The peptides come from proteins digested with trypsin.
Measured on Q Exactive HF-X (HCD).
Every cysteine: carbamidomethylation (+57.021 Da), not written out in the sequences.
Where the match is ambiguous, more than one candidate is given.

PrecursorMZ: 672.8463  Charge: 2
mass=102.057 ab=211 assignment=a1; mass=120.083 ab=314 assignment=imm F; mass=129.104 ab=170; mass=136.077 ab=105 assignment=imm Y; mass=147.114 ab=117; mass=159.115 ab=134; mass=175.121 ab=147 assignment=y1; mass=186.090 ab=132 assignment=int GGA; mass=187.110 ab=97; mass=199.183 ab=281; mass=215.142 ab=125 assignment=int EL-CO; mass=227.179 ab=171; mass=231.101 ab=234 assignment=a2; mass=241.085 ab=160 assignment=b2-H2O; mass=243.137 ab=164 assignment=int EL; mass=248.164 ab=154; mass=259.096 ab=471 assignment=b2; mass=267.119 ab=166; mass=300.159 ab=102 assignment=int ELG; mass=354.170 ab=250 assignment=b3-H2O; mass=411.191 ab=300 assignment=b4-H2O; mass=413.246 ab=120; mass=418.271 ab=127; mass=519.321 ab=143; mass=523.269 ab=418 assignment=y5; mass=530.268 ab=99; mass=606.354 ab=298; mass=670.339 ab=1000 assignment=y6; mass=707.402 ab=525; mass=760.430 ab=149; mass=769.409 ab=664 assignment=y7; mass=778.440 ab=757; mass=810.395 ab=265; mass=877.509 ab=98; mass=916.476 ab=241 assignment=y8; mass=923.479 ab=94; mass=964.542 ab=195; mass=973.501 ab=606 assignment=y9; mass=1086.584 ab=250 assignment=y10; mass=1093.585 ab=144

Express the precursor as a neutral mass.
Subtract 1.00728 from the m/z and multiply the result by 2: 1343.678 Da.

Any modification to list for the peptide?
The answer is no.

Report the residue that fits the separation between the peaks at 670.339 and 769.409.
The gap comes to 99.070. The residue that fits is valine (V), residue mass 99.068.

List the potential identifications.
EELGFVFGGAYR
Confidence in the match: highly likely, 90%

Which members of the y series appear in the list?
y1, y5, y6, y7, y8, y9 and y10.

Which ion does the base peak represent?
At m/z 670.339: y6, corresponding to the last 6 residues (FGGAYR), charge 1+.

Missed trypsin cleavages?
The peptide contains none.

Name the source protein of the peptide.
GntR family transcriptional regulator (RAK27_00780, A0AAW9JU21, Carnobacterium maltaromaticum), residues 166 to 177.